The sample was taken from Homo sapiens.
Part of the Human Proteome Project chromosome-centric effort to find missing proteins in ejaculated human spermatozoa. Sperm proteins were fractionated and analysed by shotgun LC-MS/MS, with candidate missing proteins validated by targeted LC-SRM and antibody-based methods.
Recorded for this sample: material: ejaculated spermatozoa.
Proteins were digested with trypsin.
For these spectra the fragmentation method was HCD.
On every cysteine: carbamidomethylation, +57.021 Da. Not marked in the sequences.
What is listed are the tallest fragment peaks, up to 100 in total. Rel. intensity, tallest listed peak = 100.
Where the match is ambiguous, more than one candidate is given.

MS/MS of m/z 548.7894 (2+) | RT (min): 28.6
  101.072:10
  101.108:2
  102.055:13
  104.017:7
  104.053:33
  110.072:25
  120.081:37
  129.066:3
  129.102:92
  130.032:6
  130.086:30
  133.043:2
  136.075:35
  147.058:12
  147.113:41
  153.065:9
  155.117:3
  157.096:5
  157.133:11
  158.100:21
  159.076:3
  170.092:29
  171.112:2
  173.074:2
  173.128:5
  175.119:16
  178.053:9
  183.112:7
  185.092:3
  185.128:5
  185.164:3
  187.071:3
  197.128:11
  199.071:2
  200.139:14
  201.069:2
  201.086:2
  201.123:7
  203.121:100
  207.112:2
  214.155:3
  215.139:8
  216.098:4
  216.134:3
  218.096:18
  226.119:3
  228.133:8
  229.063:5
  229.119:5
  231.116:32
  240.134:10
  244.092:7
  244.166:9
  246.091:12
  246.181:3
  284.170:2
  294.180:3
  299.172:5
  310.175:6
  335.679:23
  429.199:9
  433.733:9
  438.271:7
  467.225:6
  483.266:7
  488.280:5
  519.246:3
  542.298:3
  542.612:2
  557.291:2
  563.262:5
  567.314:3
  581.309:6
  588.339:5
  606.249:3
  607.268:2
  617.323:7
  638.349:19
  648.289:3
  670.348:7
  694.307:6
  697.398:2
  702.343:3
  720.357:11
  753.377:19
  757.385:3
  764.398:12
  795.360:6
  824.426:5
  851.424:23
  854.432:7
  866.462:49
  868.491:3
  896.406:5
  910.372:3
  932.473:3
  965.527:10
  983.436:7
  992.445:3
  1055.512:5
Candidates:
#1 MVLDAEKYK	0.99
PTMs: none
Molecular formula: C49H81N11O15S
Precursor error: +0.7 ppm
Explained intensity: 48%
Cleavages seen: 8 of 8
Source protein: Heat shock 70 kDa protein 1-like (HSPA1L, P34931)
Position in protein: 520-528
Order taken from the database: none
Identified fragments: 101.11 -> imm. K, 102.06 -> imm. E, 104.05 -> imm. M, 129.10 -> y(1)-18, 130.09 -> y(1)-17, 136.08 -> imm. Y, 147.11 -> y(1), 203.12 -> a(2), 231.12 -> b(2), 310.18 -> y(2), 429.20 -> int LDAE, 433.73 -> y(7)^2+, 438.27 -> y(3), 467.23 -> b(8)-17^2+, 483.27 -> y(8)^2+, 567.31 -> y(4), 638.35 -> y(5), 753.38 -> y(6), 866.46 -> y(7), 965.53 -> y(8)